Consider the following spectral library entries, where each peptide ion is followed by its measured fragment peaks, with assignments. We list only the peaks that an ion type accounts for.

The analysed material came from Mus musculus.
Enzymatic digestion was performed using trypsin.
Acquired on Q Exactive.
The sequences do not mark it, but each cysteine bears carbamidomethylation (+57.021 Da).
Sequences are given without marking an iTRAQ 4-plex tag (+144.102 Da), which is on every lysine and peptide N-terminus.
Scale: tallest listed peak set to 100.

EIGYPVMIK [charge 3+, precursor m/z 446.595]
104.0530(7%) = imm(M)
136.0760(19%) = imm(Y)
145.1080(33%) = intact tag
246.1560(6%) = a1
274.1520(10%) = b1
291.2150(100%) = y1
359.2420(6%) = a2
387.2360(6%) = b2
404.2990(40%) = y2
444.2580(53%) = b3
535.3400(29%) = y3
579.3270(29%) = a4
607.3210(43%) = b4
Match confidence: near certain, 99%

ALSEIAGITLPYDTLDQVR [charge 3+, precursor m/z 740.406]
136.0760(13%) = imm(Y)
145.1090(5%) = intact tag
158.0920(3%) = y1-NH3
175.1190(17%) = y1
187.1440(6%) = internal IT-CO
197.1290(7%) = internal IT-H2O
215.1390(6%) = internal IT
216.1460(7%) = b1
233.1280(22%) = internal PY-CO
254.1500(22%) = internal GIT-H2O
261.1240(6%) = internal PY
272.1600(6%) = internal GIT
274.1870(5%) = y2
312.1560(3%) = internal LSE-H2O
329.2300(12%) = b2
330.1660(3%) = internal LSE
376.1500(13%) = internal PYD
384.2360(3%) = y3-H2O
385.2180(4%) = y3-NH3
388.2690(3%) = a3
398.2520(7%) = b3-H2O
402.2450(36%) = y3
416.2620(8%) = b3
477.1980(6%) = internal PYDT
517.2720(8%) = y4
517.3120(9%) = a4
527.2950(13%) = b4-H2O
545.3050(91%) = b4
553.7770(5%) = y9^2
630.3560(5%) = y5
630.3980(5%) = a5
640.3780(5%) = b5-H2O
658.3900(63%) = b5
705.3100(5%) = internal PYDTLD
729.4270(47%) = b6
731.4050(38%) = y6
786.4480(76%) = b7
829.4060(3%) = y7-NH3
846.4320(27%) = y7
871.5370(4%) = a8
899.5350(7%) = b8
982.5690(19%) = b9-H2O
1009.4950(21%) = y8
1088.5360(5%) = y9-H2O
1089.5260(5%) = y9-NH3
1106.5470(100%) = y9
1219.6320(6%) = y10
1320.6780(5%) = y11
Match confidence: near certain, 99%

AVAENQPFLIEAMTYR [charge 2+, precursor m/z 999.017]
120.0810(8%) = imm(F)
136.0760(10%) = imm(Y)
145.1080(37%) = intact tag
158.0920(13%) = y1-NH3
171.1130(7%) = internal VA
175.1190(50%) = y1
188.1510(38%) = a1
201.0870(7%) = internal AE
216.1460(100%) = b1
217.1340(16%) = internal PF-CO
243.1080(9%) = internal NQ
245.1280(28%) = internal PF
287.2200(24%) = a2
314.1710(7%) = internal IEA
315.2150(74%) = b2
321.1550(10%) = y2-NH3
338.1830(9%) = y2
358.2120(32%) = internal PFL
358.2550(10%) = a3
386.2520(85%) = b3
439.2300(8%) = y3
471.2940(8%) = internal PFLI
487.2990(10%) = a4
515.2950(38%) = b4
570.2680(8%) = y4
600.3350(7%) = internal PFLIE
611.3260(8%) = b5-H2O
629.3380(32%) = b5
641.3070(37%) = y5
671.3770(7%) = internal PFLIEA
757.3950(21%) = b6
770.3520(13%) = y6
883.4350(13%) = y7
996.5180(8%) = y8
1143.5861(7%) = y9
1240.6379(51%) = y10
1351.6750(6%) = y11-NH3
1368.6949(7%) = y11
1482.7360(13%) = y12
Match confidence: near certain, 99%